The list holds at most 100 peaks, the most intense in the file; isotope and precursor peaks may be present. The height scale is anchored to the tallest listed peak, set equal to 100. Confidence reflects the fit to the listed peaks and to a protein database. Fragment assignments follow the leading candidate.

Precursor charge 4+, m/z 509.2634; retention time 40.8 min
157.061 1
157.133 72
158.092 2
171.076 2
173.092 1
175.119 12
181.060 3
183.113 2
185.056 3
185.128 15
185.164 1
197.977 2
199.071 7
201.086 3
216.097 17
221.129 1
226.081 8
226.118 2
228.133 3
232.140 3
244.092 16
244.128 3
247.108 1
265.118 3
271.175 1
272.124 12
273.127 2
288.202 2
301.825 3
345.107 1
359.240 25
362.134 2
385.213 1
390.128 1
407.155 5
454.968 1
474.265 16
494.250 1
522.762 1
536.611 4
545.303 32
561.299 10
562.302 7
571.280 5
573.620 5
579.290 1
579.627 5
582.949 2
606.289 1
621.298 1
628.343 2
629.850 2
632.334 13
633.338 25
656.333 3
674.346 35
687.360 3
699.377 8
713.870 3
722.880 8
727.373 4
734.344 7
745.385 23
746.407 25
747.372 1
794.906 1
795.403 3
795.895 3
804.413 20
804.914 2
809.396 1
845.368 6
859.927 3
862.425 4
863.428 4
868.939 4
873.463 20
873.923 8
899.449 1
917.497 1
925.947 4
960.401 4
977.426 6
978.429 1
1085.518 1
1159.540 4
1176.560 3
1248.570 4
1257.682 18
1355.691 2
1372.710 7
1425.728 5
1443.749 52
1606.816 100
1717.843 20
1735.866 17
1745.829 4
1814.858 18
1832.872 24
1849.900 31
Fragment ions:
ion	m/z
y1	175.12
y2	288.20
y3	359.24
y4	474.27
y5	545.30
y6	674.35
y7	745.39
y11	1257.68
y12	1372.71
y13	1443.75
y14	1606.82
y15	1735.87
y15+++	579.29
y16	1849.90
b2	185.13
b16++	873.92
b16+++	582.95
y1-NH3	158.09
y6-H2O	656.33
y7-H2O	727.37
y12-NH3	1355.69
y13-H2O	1425.73
y13-NH3++	713.87
y14-H2O++	794.91
y14-NH3++	795.40
y15-H2O	1717.84
y15-NH3++	859.93
y16-NH3	1832.87
a2	157.13
a3	271.18
int. AE-CO	173.09
int. AE	201.09
int. NE-CO	216.10
int. NE-H2O	226.08
int. LN	228.13
int. NE	244.09
int. DK	244.13
int. AEA	272.12
int. NEY	407.16
int. AEA M+1	273.13
Possible sequences:
1. ALNEYADRLDKAEADAIR, 0.99
Calculated mass: 2033.0178 Da
Precursor mass error: +3.3 ppm
Matched intensity: 68%
Bond coverage: 13 of 17
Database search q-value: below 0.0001
Source protein: Iron-sulfur cluster biogenesis chaperone, mitochondrial (SMACR_03781, A0A8S8ZHR6)
Protein positions: 587-604
Organism: Sordaria macrospora

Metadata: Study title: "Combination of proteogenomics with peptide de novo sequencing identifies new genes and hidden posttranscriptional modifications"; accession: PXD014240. Organism of origin: Sordaria macrospora. Recorded for this sample: strain: R19027 (wild type); genotype: wild type; genome: PRJNA391581; material: mycelium; time: 7 days; medium: BMM liquid medium; method: trypsin digestion, pH 8. Digested with trypsin.